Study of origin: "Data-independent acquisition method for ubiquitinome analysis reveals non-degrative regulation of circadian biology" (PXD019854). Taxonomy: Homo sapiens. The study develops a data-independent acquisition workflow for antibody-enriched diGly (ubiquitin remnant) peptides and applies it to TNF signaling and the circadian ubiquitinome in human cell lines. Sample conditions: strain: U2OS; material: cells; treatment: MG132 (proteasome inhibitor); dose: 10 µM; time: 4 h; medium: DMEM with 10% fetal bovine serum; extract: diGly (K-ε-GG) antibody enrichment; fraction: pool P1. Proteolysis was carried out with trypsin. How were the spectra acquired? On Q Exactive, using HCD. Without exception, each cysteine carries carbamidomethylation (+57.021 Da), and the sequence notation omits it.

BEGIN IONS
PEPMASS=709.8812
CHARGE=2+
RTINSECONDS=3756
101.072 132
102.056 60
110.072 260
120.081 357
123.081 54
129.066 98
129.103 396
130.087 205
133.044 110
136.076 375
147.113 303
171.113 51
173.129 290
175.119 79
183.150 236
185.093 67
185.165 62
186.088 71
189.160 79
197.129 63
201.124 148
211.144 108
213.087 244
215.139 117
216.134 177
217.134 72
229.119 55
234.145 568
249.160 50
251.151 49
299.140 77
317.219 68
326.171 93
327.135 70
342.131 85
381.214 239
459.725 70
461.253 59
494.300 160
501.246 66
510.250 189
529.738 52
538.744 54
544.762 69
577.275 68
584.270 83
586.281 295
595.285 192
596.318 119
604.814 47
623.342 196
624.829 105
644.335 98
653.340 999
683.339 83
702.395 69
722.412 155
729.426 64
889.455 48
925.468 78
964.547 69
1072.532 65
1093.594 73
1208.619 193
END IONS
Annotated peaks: 147.113 y1 +K; 234.145 y2 +S; 381.214 y3 +F; 494.300 y4 +L; 623.342 y5 +E; 722.412 y6 +V; 964.547 y7 +K[GG]; 1093.594 y8 +E; 1208.619 y9 +D; 604.814 y9²⁺; 653.340 y10²⁺ +P; 211.144 b2 +LP; 326.171 b3 +D; 925.468 b7; 129.103 y1-H2O; 130.087 y1-NH3; 216.134 y2-H2O; 644.335 y10-H2O²⁺; 183.150 a2; 185.093 internal PD-CO; 201.124 internal VE-CO; 213.087 internal PD; 229.119 internal VE; 342.131 internal PDE; 584.270 internal PDEK[GG]; 586.281 internal DEK[GG]V; 683.339 internal PDEK[GG]V; 102.056 imm(E); 120.081 imm(F)
Candidate peptides:
1) LPDEK[GG]VELFSK, probability 99%
Modifications: a diglycine remnant of ubiquitin on K5
Theoretical neutral mass: 1417.7453 Da
Precursor mass error: +1.8 ppm
Intensity explained: 63%
Backbone bonds with an ion: 10 of 10
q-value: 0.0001
Source protein: Pericentriolar material 1 protein (PCM1, Q15154)
Position in protein: 389-399
Protein's organism: Homo sapiens